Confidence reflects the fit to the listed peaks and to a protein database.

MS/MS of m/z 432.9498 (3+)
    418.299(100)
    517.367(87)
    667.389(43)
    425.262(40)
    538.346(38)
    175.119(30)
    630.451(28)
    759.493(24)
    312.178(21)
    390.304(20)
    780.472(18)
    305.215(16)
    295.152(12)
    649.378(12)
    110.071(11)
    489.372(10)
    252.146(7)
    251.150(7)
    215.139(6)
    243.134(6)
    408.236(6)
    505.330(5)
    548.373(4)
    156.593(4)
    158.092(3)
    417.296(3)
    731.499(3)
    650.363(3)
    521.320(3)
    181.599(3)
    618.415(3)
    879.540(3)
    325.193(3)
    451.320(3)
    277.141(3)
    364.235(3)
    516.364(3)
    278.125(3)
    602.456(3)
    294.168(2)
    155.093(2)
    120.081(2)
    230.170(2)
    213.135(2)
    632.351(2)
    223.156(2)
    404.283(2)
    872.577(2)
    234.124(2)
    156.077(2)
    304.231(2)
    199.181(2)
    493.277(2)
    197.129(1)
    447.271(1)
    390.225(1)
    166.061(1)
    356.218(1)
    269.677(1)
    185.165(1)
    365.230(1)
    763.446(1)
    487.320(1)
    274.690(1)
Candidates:
1) [TMTpro]-LVLEILHR | confident
PTMs: a TMTpro tag on the N-terminus
Molecular formula: C54[13C]7H106N14[15N]2O14
Precursor mass error: +2.0 ppm
Bond coverage: 7 of 7
Residues the ladder does not order: none
Fragment assignments: y_1 (175.119) | y_2 (312.178) | y_2^2 (156.593) | y_3 (425.262) | y_3^2 (213.135) | y_4 (538.346) | y_4^2 (269.677) | y_5 (667.389) | y_6 (780.472) | y_7 (879.540) | b_1 (418.299) | b_2 (517.367) | b_3 (630.451) | b_4 (759.493) | b_5 (872.577) | y_1-17 (158.092) | y_2-18 (294.168) | y_2-17 (295.152) | y_3-17 (408.236) | y_4-17 (521.320) | y_5-18 (649.378) | y_5-17 (650.363) | y_5-18^2 (325.193) | y_6-17 (763.446) | a_1 (390.304) | a_2 (489.372) | a_3 (602.456) | a_4 (731.499) | int LE-28 (215.139) | int LH-28 (223.156) | int LE (243.134) | int LH (251.150) | int LEI (356.218) | int ILH (364.235) | int EILH (493.277) | immonium H (110.071) | whole tag (305.215)

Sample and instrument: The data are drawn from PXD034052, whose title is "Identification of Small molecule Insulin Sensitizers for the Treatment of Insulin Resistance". The sample was prepared from Mus musculus. Recorded for this sample: multiplex: pooled TMTpro-16plex channels of mixed experimental conditions. The peptides result from digestion with trypsin. Note that the data were acquired on Orbitrap Eclipse with HCD fragmentation.